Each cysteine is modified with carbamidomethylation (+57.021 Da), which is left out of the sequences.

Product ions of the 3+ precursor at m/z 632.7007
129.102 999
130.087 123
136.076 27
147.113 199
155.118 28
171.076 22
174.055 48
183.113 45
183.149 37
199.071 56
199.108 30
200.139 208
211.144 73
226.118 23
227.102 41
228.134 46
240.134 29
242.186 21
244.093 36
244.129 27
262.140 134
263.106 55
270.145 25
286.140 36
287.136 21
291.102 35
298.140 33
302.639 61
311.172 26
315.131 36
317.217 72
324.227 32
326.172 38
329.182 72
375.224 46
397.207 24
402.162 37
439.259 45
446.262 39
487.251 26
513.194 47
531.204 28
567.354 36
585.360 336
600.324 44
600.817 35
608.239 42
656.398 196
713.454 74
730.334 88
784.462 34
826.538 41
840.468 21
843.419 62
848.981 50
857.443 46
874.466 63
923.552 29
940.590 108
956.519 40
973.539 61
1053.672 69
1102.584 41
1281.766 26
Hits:
1. AKESAQDILNLKPLIDK [99%]
Modifications: none
Elemental formula: C84H146N22O27
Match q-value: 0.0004
Source protein: Uncharacterized protein (BRADI_1g25430v3, A0A2K2DL14)
Location: 172-188
Order not fixed by the main ion series: A1-K2, S4-A5, P13-L14
Peak assignments: {"129.10": "y1-H2O", "130.09": "y1-NH3", "147.11": "y1", "183.11": "b2-NH3", "183.15": "internal PL-CO", "200.14": "b2", "211.14": "internal PL", "228.13": "internal LN", "242.19": "internal LK", "244.09": "internal QD", "244.13": "b5++", "262.14": "y2", "287.14": "internal SAQ", "311.17": "b3-H2O", "315.13": "internal AQD", "324.23": "internal PLI", "329.18": "b3", "375.22": "y3", "402.16": "internal SAQD", "487.25": "b5", "567.35": "y5-H2O", "585.36": "y5", "713.45": "y6", "730.33": "b7", "784.46": "y14++", "826.54": "y7", "840.47": "y15-NH3++", "843.42": "b8", "848.98": "y15++", "923.55": "y8-NH3", "940.59": "y8", "1053.67": "y9", "1281.77": "y11"}

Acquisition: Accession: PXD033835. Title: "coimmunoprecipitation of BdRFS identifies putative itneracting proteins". Biological source: Brachypodium distachyon. Recorded for this sample: material: leaf; health: healthy; extract: co-immunoprecipitation eluate, in-gel trypsin digest. Protease: trypsin. Spectra were recorded on Q Exactive HF using HCD fragmentation.